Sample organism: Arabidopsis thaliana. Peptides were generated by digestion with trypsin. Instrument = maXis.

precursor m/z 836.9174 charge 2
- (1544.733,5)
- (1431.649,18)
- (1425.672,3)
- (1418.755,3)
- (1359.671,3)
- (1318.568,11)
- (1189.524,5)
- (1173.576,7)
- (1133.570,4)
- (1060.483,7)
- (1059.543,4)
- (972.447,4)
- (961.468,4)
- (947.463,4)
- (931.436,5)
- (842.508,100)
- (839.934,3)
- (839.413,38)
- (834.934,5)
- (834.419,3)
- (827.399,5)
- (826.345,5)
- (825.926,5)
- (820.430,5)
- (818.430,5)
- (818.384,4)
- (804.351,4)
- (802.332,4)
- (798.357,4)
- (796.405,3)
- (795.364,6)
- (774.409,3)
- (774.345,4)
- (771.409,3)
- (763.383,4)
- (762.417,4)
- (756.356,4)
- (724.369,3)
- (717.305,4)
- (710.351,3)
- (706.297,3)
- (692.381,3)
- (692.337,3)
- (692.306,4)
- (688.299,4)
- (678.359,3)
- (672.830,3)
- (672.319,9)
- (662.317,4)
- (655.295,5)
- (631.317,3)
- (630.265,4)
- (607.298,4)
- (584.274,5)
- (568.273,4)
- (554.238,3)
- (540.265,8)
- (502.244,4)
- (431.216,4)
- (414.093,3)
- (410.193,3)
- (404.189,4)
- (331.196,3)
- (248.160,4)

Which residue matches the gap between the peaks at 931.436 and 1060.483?
That is a gap of 129.047, so it matches glutamate (E) (residue mass 129.043).

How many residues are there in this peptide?
13 residues in total.

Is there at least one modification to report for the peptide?
No modifications to list.

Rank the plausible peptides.
KILEEEYIDYETK (confident)

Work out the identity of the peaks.
248.160 y2 | 540.265 y4 | 655.295 y5 | 931.436 y7 | 1060.483 y8 | 1133.570 b9 | 1189.524 y9 | 1318.568 y10 | 1425.672 b11 | 1431.649 y11 | 1544.733 y12